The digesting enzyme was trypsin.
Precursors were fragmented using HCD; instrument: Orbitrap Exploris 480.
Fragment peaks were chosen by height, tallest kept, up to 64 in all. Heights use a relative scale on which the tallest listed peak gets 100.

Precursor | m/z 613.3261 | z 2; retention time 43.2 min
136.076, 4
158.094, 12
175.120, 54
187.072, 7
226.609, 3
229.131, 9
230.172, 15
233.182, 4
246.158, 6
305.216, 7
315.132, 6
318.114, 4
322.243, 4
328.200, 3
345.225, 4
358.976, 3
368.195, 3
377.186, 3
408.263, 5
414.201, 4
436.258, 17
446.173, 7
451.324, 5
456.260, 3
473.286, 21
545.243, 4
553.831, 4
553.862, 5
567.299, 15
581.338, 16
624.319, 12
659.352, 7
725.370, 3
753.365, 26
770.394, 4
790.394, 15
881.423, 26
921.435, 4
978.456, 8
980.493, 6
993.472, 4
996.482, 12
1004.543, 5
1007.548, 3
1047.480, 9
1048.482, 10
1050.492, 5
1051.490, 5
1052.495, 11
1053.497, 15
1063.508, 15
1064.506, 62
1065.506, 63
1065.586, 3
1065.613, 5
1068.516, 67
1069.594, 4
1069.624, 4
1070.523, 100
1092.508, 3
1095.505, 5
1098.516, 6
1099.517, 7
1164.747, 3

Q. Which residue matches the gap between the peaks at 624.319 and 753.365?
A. The gap equals 129.046 and corresponds to glutamate (E), which has a residue mass of 129.043.

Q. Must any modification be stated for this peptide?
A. Yes, a TMTpro tag on the N-terminus.

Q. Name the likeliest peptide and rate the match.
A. [TMTpro]-MMGEQVAR 99%

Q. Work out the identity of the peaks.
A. 158.094 (y1-NH3); 175.120 (y1); 229.131 (y2-NH3); 246.158 (y2); 305.216 (cleaved tag); 315.132 (internal-GEQ); 318.114 (internal-MGE); 328.200 (y3-NH3); 345.225 (y3); 408.263 (a1); 414.201 (internal-GEQV); 436.258 (b1); 446.173 (internal-MGEQ); 456.260 (y4-NH3); 473.286 (y4); 567.299 (b2); 624.319 (b3); 659.352 (y6); 725.370 (a4); 753.365 (b4); 790.394 (y7); 881.423 (b5); 980.493 (b6)